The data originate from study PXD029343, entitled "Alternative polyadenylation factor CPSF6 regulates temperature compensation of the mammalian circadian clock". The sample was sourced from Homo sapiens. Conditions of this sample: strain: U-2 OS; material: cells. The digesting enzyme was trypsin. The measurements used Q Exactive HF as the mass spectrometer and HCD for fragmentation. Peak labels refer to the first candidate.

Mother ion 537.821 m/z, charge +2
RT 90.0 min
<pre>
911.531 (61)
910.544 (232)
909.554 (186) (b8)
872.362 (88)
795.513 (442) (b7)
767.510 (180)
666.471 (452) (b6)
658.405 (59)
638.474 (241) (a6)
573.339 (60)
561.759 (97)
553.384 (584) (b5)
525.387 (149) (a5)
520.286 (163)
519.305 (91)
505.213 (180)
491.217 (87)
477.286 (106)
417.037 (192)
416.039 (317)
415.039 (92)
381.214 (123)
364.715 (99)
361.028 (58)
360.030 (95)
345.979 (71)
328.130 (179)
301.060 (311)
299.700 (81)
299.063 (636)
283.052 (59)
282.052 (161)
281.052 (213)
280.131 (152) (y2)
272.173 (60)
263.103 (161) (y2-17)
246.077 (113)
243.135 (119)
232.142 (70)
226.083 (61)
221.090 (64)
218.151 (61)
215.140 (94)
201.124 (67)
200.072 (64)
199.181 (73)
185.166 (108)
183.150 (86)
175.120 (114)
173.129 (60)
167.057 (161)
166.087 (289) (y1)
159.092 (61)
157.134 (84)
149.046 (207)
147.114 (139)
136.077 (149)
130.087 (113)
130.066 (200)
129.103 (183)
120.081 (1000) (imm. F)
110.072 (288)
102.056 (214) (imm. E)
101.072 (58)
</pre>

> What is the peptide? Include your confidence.
RILGLLENF, 0.98

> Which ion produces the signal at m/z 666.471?
The peak at m/z 666.471 belongs to b6, i.e. the first 6 residues (RILGLL), charge 1+.

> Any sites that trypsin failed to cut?
Missed cleavages: 1; C-terminal to R1.